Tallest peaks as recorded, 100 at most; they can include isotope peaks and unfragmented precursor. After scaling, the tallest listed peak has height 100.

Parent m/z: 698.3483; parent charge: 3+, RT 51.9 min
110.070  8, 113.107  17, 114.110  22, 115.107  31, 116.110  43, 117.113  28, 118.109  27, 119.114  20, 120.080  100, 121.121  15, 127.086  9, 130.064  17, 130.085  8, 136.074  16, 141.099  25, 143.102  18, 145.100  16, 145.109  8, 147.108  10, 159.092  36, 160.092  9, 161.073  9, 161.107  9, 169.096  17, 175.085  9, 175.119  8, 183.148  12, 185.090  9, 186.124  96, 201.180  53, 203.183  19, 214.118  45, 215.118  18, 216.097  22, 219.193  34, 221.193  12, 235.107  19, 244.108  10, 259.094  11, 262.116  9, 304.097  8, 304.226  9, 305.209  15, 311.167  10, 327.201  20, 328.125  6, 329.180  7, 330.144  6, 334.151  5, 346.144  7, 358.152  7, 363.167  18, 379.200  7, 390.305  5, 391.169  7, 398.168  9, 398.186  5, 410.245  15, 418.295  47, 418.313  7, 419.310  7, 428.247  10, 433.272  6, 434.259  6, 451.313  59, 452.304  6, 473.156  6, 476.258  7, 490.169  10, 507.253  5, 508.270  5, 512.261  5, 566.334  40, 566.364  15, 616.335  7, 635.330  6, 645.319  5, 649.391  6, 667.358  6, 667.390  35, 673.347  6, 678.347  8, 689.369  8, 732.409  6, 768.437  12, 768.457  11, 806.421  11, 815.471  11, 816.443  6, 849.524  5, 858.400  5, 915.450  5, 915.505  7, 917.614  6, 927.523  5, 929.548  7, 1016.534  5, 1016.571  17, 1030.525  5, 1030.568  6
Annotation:
  451.313 y1
  566.334 y2
  667.390 y3
  768.437 y4
  915.505 y5
  1030.525 y6
  214.118 b2
  327.201 b3
  428.247 b4
  689.369 b6
  649.391 y3-H2O
  507.253 y6-NH3(2+)
  410.245 b4-H2O
  858.400 b7-NH3
  915.450 b8-NH3
  186.124 a2
  304.097 GMD internal
  329.180 LTN internal
  363.167 TNF internal
  490.169 WGMD internal
  159.092 W immonium
  305.209 tag ion
  113.107 reporter ion
  114.110 reporter ion
  115.107 reporter ion
  116.110 reporter ion
  117.113 reporter ion
  118.109 reporter ion
  119.114 reporter ion
  121.121 reporter ion
ID: NVLTNFWGMDFTTDK[iTRAQ8plex] (confidence 0.99)
Modified residues: an iTRAQ 8-plex tag on K15
Explained intensity: 44%
Bonds covered: 10 of 14
Observed mass: 2092.023 Da

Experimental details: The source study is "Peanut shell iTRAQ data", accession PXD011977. The analysed material came from Arachis hypogaea. Experimental condition: run type: fraction series; material: shell; extract: high-pH reversed-phase peptide fraction; itraq channels: mixed treatment conditions. The digestion used trypsin. Mass spectrometer used: TripleTOF 5600.